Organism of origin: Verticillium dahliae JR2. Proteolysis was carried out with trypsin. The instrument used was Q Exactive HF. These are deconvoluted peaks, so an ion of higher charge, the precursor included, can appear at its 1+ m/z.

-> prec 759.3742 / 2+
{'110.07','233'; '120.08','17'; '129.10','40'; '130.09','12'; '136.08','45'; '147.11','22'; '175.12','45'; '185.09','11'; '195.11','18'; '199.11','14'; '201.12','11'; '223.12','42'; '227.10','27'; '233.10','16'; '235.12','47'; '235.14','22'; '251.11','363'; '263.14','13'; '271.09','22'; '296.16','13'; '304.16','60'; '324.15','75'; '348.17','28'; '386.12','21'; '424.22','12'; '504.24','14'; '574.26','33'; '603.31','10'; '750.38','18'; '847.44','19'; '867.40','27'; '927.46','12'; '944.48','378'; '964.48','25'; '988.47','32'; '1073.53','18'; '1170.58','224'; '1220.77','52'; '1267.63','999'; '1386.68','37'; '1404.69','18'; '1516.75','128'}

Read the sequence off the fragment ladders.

The precursor ion (m/z 759.3742, charge 2+) has a neutral mass of 1516.734 Da.

Here is the y series, read from the C-terminus and starting from water plus a proton (19.018):
y1 175.12: +156.10 = R
y2 304.16: +129.04 = E
y4 504.24: +200.08 = a gap that could be A + E
y5 603.31: +99.07 = V
y6 750.38: +147.07 = F
y7 847.44: +97.06 = P
y8 944.48: +97.04 = P
y9 1073.53: +129.05 = E
y10 1170.58: +97.05 = P
y11 1267.63: +97.05 = P
y12 1404.69: +137.06 = H
The last y ion falls 113.05 short of MH+, which corresponds to A with the terminal +42.01

b series | from N-terminus | start H+ (1.007):
b2 251.11: +250.10 = a gap that could be S + Y
b3 348.17: +97.06 = P
b5 574.26: +226.09 = a gap that could be E + P

Result: [+42.0106]-AHPPEPPFV[gap 200.08]ER, incomplete where a mass is shown.

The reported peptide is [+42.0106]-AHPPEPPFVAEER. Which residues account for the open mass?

AE weighs 200.080, for the gap of 200.08.
Whole peptide: calculated 1516.731 Da, measured 1516.734.

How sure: 99%
Fragment ions: 110.07 imm(H), 120.08 imm(F), 175.12 y1, 195.11 PP internal, 199.11 PE-CO internal, 223.12 a2, 227.10 PE internal, 233.10 b2-H2O, 235.12 HP internal, 251.11 b2, 304.16 y2, 324.15 PPE internal, 348.17 b3, 424.22 y7++, 504.24 y4, 574.26 b5, 603.31 y5, 750.38 y6, 847.44 y7, 927.46 y8-NH3, 944.48 y8, 1073.53 y9, 1170.58 y10, 1267.63 y11, 1386.68 y12-H2O, 1404.69 y12